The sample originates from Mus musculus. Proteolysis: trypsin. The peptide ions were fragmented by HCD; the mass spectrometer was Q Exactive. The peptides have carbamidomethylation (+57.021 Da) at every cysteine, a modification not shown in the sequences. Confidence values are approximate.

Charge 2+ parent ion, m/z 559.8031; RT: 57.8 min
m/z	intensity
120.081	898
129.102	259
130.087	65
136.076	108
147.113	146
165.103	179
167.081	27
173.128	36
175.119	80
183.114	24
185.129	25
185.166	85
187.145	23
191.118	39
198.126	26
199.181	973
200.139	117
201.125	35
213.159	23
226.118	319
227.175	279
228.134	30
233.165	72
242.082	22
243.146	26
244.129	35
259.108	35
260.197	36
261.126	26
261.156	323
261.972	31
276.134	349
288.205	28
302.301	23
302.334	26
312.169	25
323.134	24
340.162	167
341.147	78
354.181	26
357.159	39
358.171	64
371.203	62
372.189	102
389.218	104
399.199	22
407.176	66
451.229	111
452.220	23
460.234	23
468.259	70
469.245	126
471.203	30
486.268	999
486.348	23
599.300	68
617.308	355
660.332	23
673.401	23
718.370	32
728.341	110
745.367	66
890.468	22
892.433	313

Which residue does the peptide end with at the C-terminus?
That is lysine (K).

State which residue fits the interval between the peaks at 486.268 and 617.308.
The gap is 131.040, which matches methionine (M), residue mass 131.040.

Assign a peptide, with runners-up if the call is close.
LIFQMPQNK - 99%

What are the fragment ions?
F immonium at 120.081, y(1)-H2O at 129.102, y(1)-NH3 at 130.087, y(1) at 147.113, internal-PQ-CO at 198.126, a(2) at 199.181, internal-PQ at 226.118, b(2) at 227.175, y(2)-H2O at 243.146, y(2)-NH3 at 244.129, y(2) at 261.156, internal-FQ at 276.134, internal-PQN at 340.162, internal-QMP at 357.159, y(3)-H2O at 371.203, y(3)-NH3 at 372.189, y(3) at 389.218, internal-FQM at 407.176, y(4)-H2O at 468.259, y(4)-NH3 at 469.245, internal-MPQN at 471.203, y(4) at 486.268, y(5) at 617.308, y(6)-NH3 at 728.341, y(6) at 745.367, y(7) at 892.433

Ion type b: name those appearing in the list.
b2.

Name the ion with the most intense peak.
m/z 486.268 is assigned as y(4), that is, the last 4 residues (PQNK), charge 1+.

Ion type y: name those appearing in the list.
y1, y2, y3, y4, y5, y6 and y7.

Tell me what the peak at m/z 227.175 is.
The peak at m/z 227.175 belongs to b(2), i.e. the first 2 residues (LI), charge 1+.